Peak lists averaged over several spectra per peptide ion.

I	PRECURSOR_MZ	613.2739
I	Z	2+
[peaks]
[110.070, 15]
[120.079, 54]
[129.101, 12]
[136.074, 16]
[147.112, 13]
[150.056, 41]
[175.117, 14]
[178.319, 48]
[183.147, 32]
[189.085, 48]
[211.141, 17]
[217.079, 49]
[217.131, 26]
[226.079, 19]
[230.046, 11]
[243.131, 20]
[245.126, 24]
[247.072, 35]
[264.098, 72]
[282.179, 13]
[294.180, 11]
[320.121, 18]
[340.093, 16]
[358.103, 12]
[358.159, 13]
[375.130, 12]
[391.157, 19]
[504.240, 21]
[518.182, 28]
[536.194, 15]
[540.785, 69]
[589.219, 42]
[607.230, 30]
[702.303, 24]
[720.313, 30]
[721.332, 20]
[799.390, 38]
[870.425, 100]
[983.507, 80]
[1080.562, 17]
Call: SEFGDAIIENM
Probability correct: 99%
Modified residues: none
Organism: Escherichia coli
Order not shown by the fragments: S1-E2, F3-D5, I8-E9
Matched peaks: 150.06 is y1; 264.10 is y2; 217.08 is b2; 536.19 is b5; 607.23 is b6; 720.31 is b7; 247.07 is y2-17; 375.13 is y3-18; 518.18 is b5-18; 589.22 is b6-18; 702.30 is b7-18; 189.09 is a2; 320.12 is internal FGD; 391.16 is internal FGDA; 120.08 is immonium F

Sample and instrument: The origin of the sample is Escherichia coli. Peptides were fragmented with HCD.